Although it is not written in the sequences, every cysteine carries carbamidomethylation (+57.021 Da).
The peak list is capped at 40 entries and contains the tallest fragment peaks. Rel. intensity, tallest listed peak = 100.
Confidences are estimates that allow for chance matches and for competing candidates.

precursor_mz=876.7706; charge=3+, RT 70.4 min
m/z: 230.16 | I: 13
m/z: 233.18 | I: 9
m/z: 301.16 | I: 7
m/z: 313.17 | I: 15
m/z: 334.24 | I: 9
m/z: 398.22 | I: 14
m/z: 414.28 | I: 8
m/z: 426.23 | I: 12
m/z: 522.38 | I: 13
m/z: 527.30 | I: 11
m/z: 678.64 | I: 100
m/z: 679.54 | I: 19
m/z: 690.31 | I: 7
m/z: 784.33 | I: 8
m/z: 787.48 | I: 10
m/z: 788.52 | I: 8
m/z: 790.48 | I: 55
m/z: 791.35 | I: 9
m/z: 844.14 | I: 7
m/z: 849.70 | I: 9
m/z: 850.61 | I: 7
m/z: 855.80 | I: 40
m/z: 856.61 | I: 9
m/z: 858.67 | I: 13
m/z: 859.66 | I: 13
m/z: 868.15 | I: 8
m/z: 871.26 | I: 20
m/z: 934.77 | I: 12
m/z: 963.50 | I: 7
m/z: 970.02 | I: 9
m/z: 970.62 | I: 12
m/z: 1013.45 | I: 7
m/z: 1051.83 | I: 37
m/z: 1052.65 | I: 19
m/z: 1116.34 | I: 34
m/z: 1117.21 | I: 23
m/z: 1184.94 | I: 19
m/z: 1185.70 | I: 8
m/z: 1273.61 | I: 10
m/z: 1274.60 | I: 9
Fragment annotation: 678.64 y11++; 790.48 y20+++; 1051.83 y18++; 1116.34 y19++; 1184.94 y20++; 398.22 b3; 522.38 y4; 934.77 y16++; 527.30 b4; 1273.61 b11; 233.18 a2; 1274.60 b11 isotope; 970.02 y17++; 690.31 b5; 963.50 y8
Match: M(+15.99)LHEYANGLLDHRVPQTDVTFR, 90%
Modified residues: oxidation on M1; Chemical formula: C115H178N34O35S; Calculated monoisotopic mass: 2627.2915 Da; Backbone bonds with an ion: 8 of 21; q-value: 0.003; Order not shown by the fragments: M1-L2, N7-D11, H12-V14, P15-D18, V19-R22

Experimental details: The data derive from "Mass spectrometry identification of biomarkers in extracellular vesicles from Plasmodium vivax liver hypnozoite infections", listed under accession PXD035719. Plasma-derived extracellular vesicles from P. vivax-infected liver-chimeric FRG huHep mice were profiled by proteomics. Mice were uninfected, infected by mosquito bite or intravenous sporozoites, and some were treated with MMV048, tafenoquine or DMSO to enrich latent hypnozoites. The aim is to find parasite proteins in EVs as hypnozoite biomarkers. The sample: material: plasma extracellular vesicles. The enzyme used for digestion was trypsin. The spectra come from Orbitrap Fusion Lumos, and fragmentation was by HCD. Fragment masses are of low resolution, good to about 0.5 m/z.